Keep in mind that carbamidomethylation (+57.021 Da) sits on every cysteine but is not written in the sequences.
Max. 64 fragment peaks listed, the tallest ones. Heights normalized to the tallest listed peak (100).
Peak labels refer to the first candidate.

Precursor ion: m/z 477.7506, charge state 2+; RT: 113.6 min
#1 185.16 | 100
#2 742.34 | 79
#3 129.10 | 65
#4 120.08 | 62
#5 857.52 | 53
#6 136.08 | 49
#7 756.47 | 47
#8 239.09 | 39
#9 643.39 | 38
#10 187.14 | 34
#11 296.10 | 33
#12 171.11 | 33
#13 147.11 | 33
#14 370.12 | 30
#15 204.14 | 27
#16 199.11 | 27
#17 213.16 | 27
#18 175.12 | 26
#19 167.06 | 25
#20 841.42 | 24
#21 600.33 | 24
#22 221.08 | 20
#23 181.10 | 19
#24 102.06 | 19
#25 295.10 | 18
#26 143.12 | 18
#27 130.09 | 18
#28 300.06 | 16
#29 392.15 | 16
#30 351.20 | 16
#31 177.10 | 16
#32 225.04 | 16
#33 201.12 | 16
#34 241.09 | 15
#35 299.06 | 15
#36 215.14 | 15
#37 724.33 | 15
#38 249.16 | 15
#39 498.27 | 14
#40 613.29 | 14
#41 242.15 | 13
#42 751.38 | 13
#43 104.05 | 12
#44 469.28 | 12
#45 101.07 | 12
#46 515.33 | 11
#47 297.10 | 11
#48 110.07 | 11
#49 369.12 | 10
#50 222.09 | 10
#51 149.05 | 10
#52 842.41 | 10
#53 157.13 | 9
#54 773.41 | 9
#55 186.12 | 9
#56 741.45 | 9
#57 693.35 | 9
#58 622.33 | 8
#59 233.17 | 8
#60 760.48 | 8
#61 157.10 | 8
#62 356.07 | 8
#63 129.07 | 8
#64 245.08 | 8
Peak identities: 102.06 (immonium E), 120.08 (immonium F), 129.10 (y1-H2O), 130.09 (y1-NH3), 147.11 (y1), 185.16 (a2), 186.12 (y2-H2O), 204.14 (y2), 213.16 (b2), 351.20 (y3), 392.15 (int EDF), 498.27 (y4), 613.29 (y5), 724.33 (y6-H2O), 742.34 (y6), 751.38 (b6), 841.42 (y7)
Suggested sequence: LVEDFFGK
Confidence: secure, 99%
Modifications: none
Intensity explained: 39%
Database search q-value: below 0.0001
Precursor neutral mass: 953.487 Da
Likely co-fragmented peptide: PTIQQLVR, 2+, precursor 477.79. Ions: 175.12 (y1), 199.11 (b2), 515.33 (y4), 643.39 (y5), 756.47 (y6), 857.52 (y7)

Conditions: Protease: trypsin. Acquisition: HCD on Orbitrap Exploris 480.